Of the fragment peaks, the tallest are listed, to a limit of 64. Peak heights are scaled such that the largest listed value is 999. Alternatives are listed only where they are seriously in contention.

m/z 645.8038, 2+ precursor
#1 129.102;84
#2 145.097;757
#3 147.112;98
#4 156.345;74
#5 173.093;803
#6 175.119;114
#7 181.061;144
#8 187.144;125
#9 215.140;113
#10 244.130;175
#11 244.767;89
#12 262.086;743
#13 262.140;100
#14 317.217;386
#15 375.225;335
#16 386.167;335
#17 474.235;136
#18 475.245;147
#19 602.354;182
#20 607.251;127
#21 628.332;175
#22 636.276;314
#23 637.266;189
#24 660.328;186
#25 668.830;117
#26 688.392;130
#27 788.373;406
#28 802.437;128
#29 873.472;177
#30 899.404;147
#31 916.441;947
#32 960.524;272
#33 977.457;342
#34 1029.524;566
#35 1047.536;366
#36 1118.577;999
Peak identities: 175.119 is y1 +R, 474.235 is y4 +NAN, 660.328 is y5 +W, 788.373 is y6 +Q, 916.441 is y7 +Q, 1029.524 is y8 +I, 262.086 is b2 +NM[Oxidation], 899.404 is y7-NH3
Rank 1: NM[Oxidation]IQQWNANR (prob. 0.99)
Mods: oxidation on M2
Calculated mass: 1289.5935 Da
Matched intensity: 31%
Backbone bonds with an ion: 6 of 9
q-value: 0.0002

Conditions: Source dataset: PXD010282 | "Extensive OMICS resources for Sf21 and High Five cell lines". Species in the dataset: Spodoptera frugiperda and Trichoplusia ni. Recorded for this sample: strain: High Five; material: cells; extract: tryptic peptides, high pH reversed-phase prefractionated; method: MaxQuant Andromeda peak list, HCD FTMS. Digested with trypsin. Fragment peaks have been charge-reduced to 1+ wherever their charge could be determined.